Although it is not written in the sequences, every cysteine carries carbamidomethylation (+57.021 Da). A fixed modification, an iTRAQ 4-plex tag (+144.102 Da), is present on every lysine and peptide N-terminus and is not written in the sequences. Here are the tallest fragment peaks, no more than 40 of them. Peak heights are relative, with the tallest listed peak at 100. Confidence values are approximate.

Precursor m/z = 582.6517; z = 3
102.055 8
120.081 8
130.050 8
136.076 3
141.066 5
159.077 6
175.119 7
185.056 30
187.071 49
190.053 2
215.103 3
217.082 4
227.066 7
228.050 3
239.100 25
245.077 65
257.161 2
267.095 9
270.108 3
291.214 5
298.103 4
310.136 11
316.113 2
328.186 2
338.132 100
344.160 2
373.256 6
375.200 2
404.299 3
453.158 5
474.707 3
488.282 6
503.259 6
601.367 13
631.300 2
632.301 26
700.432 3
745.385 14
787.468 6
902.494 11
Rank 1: TEGAELVDSVLDVVR - 0.99
PTMs: only the fixed ones | Theoretical neutral mass: 1744.9329 Da | Intensity explained: 23% | Backbone bonds with an ion: 11 of 14 | Specificity: one end was not made by the enzyme | Order not shown by the fragments: T1-E2, G3-A4
Ions assigned: 632.301 (b5), 745.385 (b6), 601.367 (y5), 902.494 (y8), 102.055 (immonium E), 175.119 (y1), 373.256 (y3), 488.282 (y4), 503.259 (b4), 787.468 (y7), 700.432 (y6), 257.161 (y2-NH3), 375.200 (b2), 328.186 (internal-LVD)

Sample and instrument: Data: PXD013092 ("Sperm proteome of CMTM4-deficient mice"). The sample was sourced from Mus musculus. Sample conditions: material: sperm; itraq mix: Cmtm4 knockout and wild type. The digesting enzyme was trypsin. Spectra were acquired on Q Exactive.